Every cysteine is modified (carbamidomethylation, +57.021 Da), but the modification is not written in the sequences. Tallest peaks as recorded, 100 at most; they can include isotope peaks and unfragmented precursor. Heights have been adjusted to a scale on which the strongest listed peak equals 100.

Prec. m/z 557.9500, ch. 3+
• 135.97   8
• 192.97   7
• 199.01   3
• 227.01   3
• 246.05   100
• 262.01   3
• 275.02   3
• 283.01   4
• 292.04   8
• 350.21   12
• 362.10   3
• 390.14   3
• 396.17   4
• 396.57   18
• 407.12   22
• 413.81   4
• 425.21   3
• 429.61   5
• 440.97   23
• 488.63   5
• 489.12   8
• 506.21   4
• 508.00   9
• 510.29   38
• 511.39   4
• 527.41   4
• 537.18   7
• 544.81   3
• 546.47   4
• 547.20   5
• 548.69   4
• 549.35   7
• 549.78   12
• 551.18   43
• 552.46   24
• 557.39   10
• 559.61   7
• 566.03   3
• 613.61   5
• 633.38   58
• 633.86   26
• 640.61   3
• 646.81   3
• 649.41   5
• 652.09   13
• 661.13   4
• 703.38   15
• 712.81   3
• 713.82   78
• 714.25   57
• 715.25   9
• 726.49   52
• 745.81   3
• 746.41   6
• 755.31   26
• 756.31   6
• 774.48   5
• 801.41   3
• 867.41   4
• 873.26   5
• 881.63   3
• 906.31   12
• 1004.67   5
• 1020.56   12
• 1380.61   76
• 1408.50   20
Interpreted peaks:
m/z 192.97: a2
m/z 246.05: y2
m/z 292.04: b3
m/z 396.57: y7^2
m/z 407.12: b4
m/z 440.97: b8^2
m/z 489.12: y4
m/z 510.29: y9^2
m/z 633.38: y11^2
m/z 713.82: b13^2
m/z 726.49: y13^2
m/z 745.81: y14-18^2
m/z 755.31: y14^2
m/z 906.31: y8
m/z 1380.61: y12
m/z 1408.50: b13-18
Suggested sequence: YGADFVINSTDKDAR
Confidence: high
Not ruled out: none close
Modifications: none
Chemical formula: C72H110N20O26
Error: +22.8 ppm
Share of listed intensity explained: 58%
Protein match: alcohol dehydrogenase (had, A0A975GQ62)
Protein's organism: Desulfonema magnum
Precursor neutral mass: 1670.828 Da

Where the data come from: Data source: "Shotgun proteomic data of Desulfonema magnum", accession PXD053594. Species sampled: Desulfonema magnum str. Montpellier. Cell pellets lysed in urea/thiourea buffer, reduced, alkylated, in-solution trypsin digest (1 µg); nanoLC trap-column with 25 cm C18 column, 240 min gradient; captive spray ESI, amaZon speed ETD ion trap, positive mode, top-20 MS/MS. Conditions of this sample: material: cells; medium: 4-hydroxybenzoate; extract: whole-cell lysate, in-solution tryptic digest (shotgun). The protease used was trypsin. Run on Bruker Daltonics amaZon series. Expect fragment mass errors of up to 0.5 m/z.